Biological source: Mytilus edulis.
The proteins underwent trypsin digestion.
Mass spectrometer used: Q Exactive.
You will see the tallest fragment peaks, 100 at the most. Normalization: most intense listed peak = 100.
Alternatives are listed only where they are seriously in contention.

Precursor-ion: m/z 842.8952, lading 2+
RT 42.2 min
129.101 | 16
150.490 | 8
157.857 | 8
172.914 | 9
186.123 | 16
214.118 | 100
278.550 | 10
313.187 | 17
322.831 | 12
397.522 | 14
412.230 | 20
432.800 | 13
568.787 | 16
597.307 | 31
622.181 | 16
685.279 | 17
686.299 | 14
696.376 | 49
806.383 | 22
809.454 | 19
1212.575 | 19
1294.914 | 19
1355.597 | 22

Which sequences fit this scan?
- VNVC(cam)ENC(cam)LVANHQK [very high, 99%]

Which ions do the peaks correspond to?
129.101 y1-H2O
186.123 a2
214.118 b2
313.187 b3
412.230 y3
597.307 y5
696.376 y6
809.454 y7
1212.575 y10

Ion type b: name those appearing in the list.
b2 and b3.

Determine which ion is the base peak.
It is b2 at m/z 214.118: the first 2 residues (VN), charge 1+.

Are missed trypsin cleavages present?
None present.

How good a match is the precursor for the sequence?
A theoretical m/z of 842.8983 puts the error at -3.7 ppm.